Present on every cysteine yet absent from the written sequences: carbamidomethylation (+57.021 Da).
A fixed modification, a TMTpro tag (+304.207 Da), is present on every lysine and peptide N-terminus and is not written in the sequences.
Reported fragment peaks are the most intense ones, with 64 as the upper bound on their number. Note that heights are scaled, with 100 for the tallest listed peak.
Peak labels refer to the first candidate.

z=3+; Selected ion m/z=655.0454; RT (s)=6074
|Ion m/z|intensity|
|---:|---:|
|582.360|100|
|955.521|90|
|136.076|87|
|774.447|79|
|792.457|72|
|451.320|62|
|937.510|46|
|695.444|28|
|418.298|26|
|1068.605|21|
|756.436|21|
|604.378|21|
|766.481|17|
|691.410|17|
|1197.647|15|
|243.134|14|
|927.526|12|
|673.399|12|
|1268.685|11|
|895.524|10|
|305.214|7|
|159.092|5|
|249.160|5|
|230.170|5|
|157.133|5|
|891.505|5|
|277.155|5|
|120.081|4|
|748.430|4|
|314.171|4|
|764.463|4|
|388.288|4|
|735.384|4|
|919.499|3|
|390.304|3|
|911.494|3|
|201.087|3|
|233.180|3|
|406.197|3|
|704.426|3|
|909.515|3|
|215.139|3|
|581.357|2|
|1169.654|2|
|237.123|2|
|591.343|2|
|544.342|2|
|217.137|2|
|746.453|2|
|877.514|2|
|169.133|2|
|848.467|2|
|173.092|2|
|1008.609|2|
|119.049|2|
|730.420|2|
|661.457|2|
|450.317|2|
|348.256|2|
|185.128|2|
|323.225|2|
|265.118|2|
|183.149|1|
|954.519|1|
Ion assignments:
451.320 y1 +K
582.360 y2 +M
695.444 y3 +I
766.481 y4 +A
895.524 y5 +E
1008.609 y6 +L
418.298 b1 +I
604.378 b2 +W
691.410 b3 +S
792.457 b4 +T
955.521 b5 +Y
1068.605 b6 +L
1197.647 b7 +E
1268.685 b8 +A
877.514 y5-18
673.399 b3-18
774.447 b4-18
937.510 b5-18
390.304 a1
764.463 a4
927.526 a5
1169.654 a7
157.133 int(AI-28)
173.092 int(EA-28)
185.128 int(AI)
201.087 int(EA)
215.139 int(LE-28)
237.123 int(TY-28)
243.134 int(LE)
249.160 int(YL-28)
265.118 int(TY)
277.155 int(YL)
314.171 int(LEA)
406.197 int(YLE)
136.076 Imm-Y
159.092 Imm-W
305.214 tag ion
Ranking:
- IWSTYLEAIMK (0.99)
Mods: only the fixed ones; Theoretical neutral mass: 1962.1146 Da; Precursor error: -0.1 ppm; Explained intensity: 90%; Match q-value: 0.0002

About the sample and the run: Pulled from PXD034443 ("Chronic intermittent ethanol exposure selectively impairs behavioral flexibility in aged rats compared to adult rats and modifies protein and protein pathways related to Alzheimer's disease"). Origin (species): Rattus norvegicus. Sample conditions: material: hippocampus; time: young adult (8 weeks old at start); tmt mix: ethanol gavage and water gavage rats; fraction: 23. The enzyme used for digestion was trypsin. Mass spectrometer: Q Exactive HF.